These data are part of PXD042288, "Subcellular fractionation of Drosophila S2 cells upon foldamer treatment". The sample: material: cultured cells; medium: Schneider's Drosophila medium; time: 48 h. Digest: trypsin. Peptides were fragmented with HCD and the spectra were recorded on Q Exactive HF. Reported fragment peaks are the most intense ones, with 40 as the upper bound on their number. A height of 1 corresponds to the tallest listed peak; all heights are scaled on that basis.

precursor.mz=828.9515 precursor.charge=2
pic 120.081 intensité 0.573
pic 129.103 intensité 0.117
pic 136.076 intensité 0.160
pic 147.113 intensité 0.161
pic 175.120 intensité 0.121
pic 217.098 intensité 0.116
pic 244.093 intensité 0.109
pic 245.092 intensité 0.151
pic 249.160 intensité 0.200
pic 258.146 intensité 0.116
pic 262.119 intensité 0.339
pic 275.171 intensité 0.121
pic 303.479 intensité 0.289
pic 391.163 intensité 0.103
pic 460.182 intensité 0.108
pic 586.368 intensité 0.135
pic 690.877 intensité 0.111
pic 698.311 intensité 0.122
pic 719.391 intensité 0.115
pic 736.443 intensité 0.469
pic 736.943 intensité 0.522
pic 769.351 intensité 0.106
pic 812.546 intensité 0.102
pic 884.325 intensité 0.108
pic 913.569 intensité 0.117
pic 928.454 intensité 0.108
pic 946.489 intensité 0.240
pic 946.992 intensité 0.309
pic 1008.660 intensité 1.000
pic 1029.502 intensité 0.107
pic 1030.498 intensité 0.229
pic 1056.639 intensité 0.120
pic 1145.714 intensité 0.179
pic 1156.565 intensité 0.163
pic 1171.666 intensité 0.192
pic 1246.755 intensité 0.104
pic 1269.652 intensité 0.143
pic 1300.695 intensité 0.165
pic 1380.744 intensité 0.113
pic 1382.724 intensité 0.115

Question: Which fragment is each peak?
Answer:
129.103  y(1)-H2O
136.076  Imm-Y
147.113  y(1)
244.093  ADG internal
249.160  a(2)
258.146  y(2)-NH3
275.171  y(2)
690.877  y(13) 2+
913.569  y(8)
928.454  b(9)
1156.565  b(11)
1269.652  b(12)
1380.744  y(13)
1382.724  b(13)

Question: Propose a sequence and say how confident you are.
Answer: LYSADGHALIDLLQK
Match confidence: 0.99

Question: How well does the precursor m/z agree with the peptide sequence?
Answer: Theoretical m/z = 828.9514, thus error = +0.1 ppm.

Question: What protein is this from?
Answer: Nicotinate phosphoribosyltransferase (Naprt, Q9VQX4), residues 437 to 451.

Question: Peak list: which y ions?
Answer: y1, y2, y8 and y13.

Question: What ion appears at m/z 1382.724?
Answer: The ion observed at m/z 1382.724 is b(13). It represents the first 13 residues (LYSADGHALIDLL), charge 1+.